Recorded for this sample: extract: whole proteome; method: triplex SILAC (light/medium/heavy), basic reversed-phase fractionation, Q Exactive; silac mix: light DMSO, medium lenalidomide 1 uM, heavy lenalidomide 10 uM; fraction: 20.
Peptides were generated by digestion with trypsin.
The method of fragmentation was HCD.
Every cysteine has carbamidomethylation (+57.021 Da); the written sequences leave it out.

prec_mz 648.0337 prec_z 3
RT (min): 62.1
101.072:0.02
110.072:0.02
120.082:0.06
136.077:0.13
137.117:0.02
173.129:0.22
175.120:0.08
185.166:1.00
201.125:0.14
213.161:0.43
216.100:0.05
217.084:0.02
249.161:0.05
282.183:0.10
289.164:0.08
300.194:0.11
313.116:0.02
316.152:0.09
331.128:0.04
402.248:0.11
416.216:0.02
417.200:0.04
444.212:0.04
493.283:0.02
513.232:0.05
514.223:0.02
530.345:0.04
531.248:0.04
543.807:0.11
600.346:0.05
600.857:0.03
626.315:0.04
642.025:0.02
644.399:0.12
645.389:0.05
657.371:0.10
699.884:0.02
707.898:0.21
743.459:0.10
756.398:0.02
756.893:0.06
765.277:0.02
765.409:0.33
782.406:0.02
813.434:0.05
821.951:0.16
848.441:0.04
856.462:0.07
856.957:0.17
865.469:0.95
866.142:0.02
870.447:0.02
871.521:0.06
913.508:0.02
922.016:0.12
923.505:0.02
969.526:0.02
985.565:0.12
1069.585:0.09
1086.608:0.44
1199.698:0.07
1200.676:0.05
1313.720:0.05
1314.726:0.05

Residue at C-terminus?
R (arginine).

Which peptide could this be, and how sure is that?
VLSLDTNITNQVNKLNR (secure)

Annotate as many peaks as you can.
175.120	y1
289.164	y2
402.248	y3
530.345	y4
743.459	y6
871.521	y7
985.565	y8
493.283	y8++
1086.608	y9
543.807	y9++
1199.698	y10
600.346	y10++
657.371	y11++
707.898	y12++
765.409	y13++
821.951	y14++
865.469	y15++
922.016	y16++
213.161	b2
300.194	b3
1069.585	y9-NH3
756.398	y13-H2O++
756.893	y13-NH3++
813.434	y14-NH3++
856.462	y15-H2O++
856.957	y15-NH3++
282.183	b3-H2O
185.166	a2
642.025	precursor-H2O+++
173.129	LS-CO internal
201.125	LS internal
216.100	TN internal
217.084	DT internal
313.116	DTN-H2O internal
316.152	SLD internal
331.128	DTN internal
417.200	SLDT internal
444.212	LDTN internal
101.072	Imm-Q

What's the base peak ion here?
At m/z 185.166: a2, corresponding to the first 2 residues (VL), charge 1+, minus CO.

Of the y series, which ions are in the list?
y1, y2, y3, y4, y6, y7, y8, y9, y10, y11, y12, y13, y14, y15 and y16.